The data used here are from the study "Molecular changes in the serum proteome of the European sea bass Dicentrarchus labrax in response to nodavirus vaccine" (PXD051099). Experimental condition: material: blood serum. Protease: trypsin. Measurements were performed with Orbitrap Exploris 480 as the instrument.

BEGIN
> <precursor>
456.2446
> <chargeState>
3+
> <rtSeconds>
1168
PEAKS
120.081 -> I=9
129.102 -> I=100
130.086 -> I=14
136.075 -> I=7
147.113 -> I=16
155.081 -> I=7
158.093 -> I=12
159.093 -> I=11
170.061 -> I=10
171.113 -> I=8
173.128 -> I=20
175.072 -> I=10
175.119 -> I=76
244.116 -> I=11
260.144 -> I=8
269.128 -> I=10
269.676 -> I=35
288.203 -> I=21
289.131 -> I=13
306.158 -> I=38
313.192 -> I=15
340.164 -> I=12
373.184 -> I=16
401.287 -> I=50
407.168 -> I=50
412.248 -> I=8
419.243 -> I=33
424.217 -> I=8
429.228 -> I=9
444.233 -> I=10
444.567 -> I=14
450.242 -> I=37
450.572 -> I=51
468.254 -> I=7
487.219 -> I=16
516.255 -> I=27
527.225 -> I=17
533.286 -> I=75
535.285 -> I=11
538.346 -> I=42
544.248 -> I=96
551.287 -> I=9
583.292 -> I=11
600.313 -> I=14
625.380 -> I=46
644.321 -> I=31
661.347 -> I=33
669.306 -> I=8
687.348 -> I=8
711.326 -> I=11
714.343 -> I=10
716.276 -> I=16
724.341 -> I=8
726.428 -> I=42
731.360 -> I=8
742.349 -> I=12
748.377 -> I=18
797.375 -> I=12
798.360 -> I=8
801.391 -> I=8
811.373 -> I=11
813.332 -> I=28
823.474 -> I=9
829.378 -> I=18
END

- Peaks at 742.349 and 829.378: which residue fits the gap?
  The match is serine (S): gap 87.029, residue mass 87.032.

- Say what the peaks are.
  {"175.119": "y1 +R", "288.203": "y2 +L", "401.287": "y3 +L", "538.346": "y4 +H", "269.676": "y4++", "625.380": "y5 +S", "313.192": "y5++", "726.428": "y6 +T", "823.474": "y7 +P", "373.184": "b3 +RSE", "244.116": "b4++ +N", "544.248": "b5 +G", "742.349": "b7 +PT", "829.378": "b8 +S", "158.093": "y1-NH3", "527.225": "b5-NH3", "724.341": "b7-H2O", "811.373": "b8-H2O", "516.255": "a5", "450.242": "parent-H2O+++", "450.572": "parent-NH3+++", "155.081": "int GP"}

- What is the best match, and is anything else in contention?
  RSENGPTSHLLR [99%]